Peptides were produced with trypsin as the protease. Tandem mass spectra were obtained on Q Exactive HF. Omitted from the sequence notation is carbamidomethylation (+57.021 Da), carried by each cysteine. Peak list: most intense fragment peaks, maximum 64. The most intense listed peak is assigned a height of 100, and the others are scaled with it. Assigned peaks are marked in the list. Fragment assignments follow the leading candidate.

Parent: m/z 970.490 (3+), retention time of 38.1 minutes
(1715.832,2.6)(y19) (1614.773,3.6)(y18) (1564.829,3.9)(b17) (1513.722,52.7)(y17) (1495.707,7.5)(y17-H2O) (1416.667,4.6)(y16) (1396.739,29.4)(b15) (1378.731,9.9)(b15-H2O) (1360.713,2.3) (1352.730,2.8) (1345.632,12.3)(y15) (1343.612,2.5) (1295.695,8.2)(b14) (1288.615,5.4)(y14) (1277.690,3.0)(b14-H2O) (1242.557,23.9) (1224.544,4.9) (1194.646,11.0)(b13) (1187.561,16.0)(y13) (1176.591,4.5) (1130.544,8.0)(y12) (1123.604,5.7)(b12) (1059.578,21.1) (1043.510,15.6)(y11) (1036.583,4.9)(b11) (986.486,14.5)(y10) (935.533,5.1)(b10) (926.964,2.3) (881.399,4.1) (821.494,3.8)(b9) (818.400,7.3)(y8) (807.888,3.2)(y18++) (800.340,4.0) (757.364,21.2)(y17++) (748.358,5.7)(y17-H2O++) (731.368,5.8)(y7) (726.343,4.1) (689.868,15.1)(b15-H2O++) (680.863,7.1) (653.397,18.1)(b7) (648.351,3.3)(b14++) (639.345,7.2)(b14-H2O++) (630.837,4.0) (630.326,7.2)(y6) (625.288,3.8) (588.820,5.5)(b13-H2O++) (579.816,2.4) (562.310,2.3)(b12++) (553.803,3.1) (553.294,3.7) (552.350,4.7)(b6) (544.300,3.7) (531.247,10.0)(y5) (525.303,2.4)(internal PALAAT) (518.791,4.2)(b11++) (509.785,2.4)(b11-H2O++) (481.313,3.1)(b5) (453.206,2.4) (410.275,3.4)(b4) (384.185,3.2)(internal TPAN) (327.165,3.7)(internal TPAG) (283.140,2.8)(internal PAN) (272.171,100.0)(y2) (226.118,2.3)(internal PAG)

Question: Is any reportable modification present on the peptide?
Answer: None.

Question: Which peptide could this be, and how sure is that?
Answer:
1) KPALAATPANTSATTPAGTGSGPASTVGSDPR 0.99

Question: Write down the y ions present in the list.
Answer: y2, y5, y6, y7, y8, y10, y11, y12, y13, y14, y15, y16, y17, y18 and y19.

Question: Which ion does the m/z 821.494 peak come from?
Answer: The annotation at m/z 821.494 is b9, which stands for the first 9 residues (KPALAATPA), charge 1+.

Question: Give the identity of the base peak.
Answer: At m/z 272.171 the ion is y2, which denotes the last 2 residues (PR), charge 1+.